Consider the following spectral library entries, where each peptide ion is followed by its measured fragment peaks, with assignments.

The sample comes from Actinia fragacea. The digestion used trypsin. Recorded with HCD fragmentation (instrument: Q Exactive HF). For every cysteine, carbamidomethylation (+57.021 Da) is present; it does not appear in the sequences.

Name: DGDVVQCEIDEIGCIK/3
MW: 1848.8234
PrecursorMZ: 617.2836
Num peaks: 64
101.07 26 Imm-Q
102.06 69 Imm-E
104.05 29
110.07 20
120.08 64
127.09 14
129.10 35 y1-H2O
130.09 16 y1-NH3
133.04 19 Imm-C(cam)
136.08 34
147.11 41 y1
159.09 28
161.09 15
173.06 21 b2
173.13 18
175.12 18
185.09 19
188.14 16
197.13 29
199.07 30
201.12 41
215.14 37
225.09 20
227.07 15
228.13 20
229.12 65
230.10 19
240.14 18
243.08 16
243.13 51
245.08 41
245.13 23
258.09 40
258.15 22
260.20 15 y2
272.07 18
276.16 29
288.08 75 b3
290.08 21
294.18 21
303.79 20
334.18 18
342.20 32
357.16 22
358.16 25 int EID
359.16 24 a4
372.12 19
374.18 23
387.15 43 b4
389.24 41
401.11 18
407.26 25
418.14 15 int QCE
470.20 16
477.25 100 y4
487.15 23
487.18 33
541.24 15
590.33 48 y5
701.37 15 y6-H2O
719.37 36 y6
763.42 22
834.40 99 y7
947.48 21 y8
Assignment confidence: 0.99

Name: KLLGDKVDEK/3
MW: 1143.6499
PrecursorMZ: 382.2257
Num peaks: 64
101.07 2
101.11 5 a1
102.06 5 Imm-E
102.09 2
110.07 8
120.08 10
129.10 100 y1-H2O
130.07 8
130.09 19 y1-NH3
136.08 10
139.09 2
147.11 22 y1
159.09 5
175.12 12
195.11 2
197.17 14
199.11 3
199.18 18 int LL-CO
217.13 9
225.16 7 b2-NH3
226.12 6
226.16 2
227.18 4 int LL
240.13 8
242.19 3 b2
244.13 5 int DK
258.15 32 y2-H2O
261.16 3
276.16 21 y2
283.14 5
286.14 2 int LGD
301.15 2 int GDK
338.24 2 b3-NH3
342.13 3
343.20 3 int DKV
355.27 2 b3
376.18 3
376.55 3 prec-NH3^3
391.18 14 y3
395.70 5 y7^2
400.22 3 int GDKV
414.24 3 int LGDK
426.74 3 b8-NH3^2
444.24 3
452.24 11 y8^2
459.74 3
490.25 12 y4
491.21 4
495.29 4
508.79 5 y9^2
510.29 3 b5-NH3
513.30 3
515.25 8
519.29 13
527.32 5 b5
618.35 4 y5
628.33 10
644.29 3
666.36 13
733.37 2 y6
741.42 5
772.39 3 y7-H2O
790.39 21 y7
903.48 5 y8
Assignment confidence: 0.99

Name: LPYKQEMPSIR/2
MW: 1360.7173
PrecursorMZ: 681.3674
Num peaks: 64
101.07 12 Imm-Q
102.06 9 Imm-E
110.07 10
120.08 25
127.09 7
129.10 66
136.08 51 Imm-Y
147.08 9
147.11 17
155.08 8
171.11 17
172.07 7
175.12 33 y1
181.10 9
183.11 8 int SI-H2O
183.15 31 a2
199.11 16
201.12 14 int SI
210.02 18
211.14 33 b2
226.12 10
227.10 7
229.12 13
230.11 8 int QE-CO
233.13 24 int PY-CO
258.11 7 int QE
261.12 18 int PY
272.17 12
280.17 8
292.17 14 int YK
307.11 7
352.16 7
374.21 13 b3
388.12 8
389.22 19 int PYK
472.29 32 y4
494.77 35 y8^2
502.30 7 b4
517.28 7 int PYKQ
547.77 11
548.27 14
576.30 16 y9^2
595.32 15
603.33 32 y5
615.32 16
616.32 11 y10-NH3^2
624.82 88 y10^2
663.31 16
664.35 7
672.36 10 prec-H2O^2
672.86 11 prec-H2O^2 M+1
732.37 50 y6
763.42 7
827.43 11
843.41 12 y7-NH3
860.43 100 y7
892.46 23
988.53 43 y8
991.53 16
997.47 9
998.47 10
1092.57 9
1151.59 53 y9
1248.64 10 y10
Assignment confidence: 0.99